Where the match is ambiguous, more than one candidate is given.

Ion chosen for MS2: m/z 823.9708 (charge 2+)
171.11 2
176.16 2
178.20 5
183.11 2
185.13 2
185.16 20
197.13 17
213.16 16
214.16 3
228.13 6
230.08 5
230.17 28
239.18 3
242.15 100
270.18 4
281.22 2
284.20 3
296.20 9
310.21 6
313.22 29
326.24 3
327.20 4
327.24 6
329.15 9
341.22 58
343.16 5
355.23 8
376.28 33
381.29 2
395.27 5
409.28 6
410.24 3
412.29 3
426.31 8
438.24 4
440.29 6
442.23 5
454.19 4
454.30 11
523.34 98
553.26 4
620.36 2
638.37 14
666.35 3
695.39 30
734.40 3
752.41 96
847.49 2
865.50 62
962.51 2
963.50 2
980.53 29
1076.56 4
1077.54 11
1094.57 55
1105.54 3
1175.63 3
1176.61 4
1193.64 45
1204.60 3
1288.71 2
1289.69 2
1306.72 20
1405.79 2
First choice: GALVIVNDLGGDFK[TMT6plex], firm, 99%
Modifications: a TMT 6/10/11-plex tag on K14
Molecular formula: C72[13C]4H124N17[15N]O22
Precursor error: +1.7 ppm
Matched intensity: 88%
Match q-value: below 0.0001
Protein's organism: Mus musculus
Residues whose order the peaks leave open: G1-L3
Peak annotations: 242.15 = b(3)+, 523.34 = y(2)+, 752.41 = y(5)+, 865.50 = y(6)+, 341.22 = b(4)+, 1094.57 = y(8)+, 1193.64 = y(9)+, 376.28 = y(1)+, 695.39 = y(4)+, 980.53 = y(7)+, 313.22 = a(4)+, 230.17 = whole tag, 185.16 = internal-LV-CO, 1306.72 = y(10)+, 213.16 = internal-LV, 638.37 = y(3)+, 454.30 = b(5)+, 1077.54 = y(8)-NH3+, 329.15 = internal-VND, 426.31 = a(5)+, 228.13 = internal-LGG, 343.16 = internal-NDL, 442.23 = internal-IVND, 230.08 = internal-ND, 1176.61 = y(9)-NH3+, 1076.56 = y(8)-H2O+, 327.20 = internal-IVN, 734.40 = y(5)-H2O+, 1175.63 = y(9)-H2O+, 214.16 = a(3)+, 326.24 = internal-LVI, 284.20 = internal-ALV, 1289.69 = y(10)-NH3+, 962.51 = y(7)-H2O+, 1405.79 = y(11)+, 963.50 = y(7)-NH3+, 847.49 = y(6)-H2O+, 1288.71 = y(10)-H2O+, 620.36 = y(3)-H2O+, 185.13 = internal-AL, 171.11 = internal-LG

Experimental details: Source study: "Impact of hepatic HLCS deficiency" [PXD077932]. The material is from Mus musculus. Sample details: run type: fraction series; material: liver; genotype: Hlcs floxed; time: 24 h fasted; tmt mix: eGFP-injected control and iCre-injected Hlcs liver knockout; fraction: 13. Proteins were cut into peptides with trypsin. Precursors were fragmented using HCD; instrument: Orbitrap Fusion Lumos.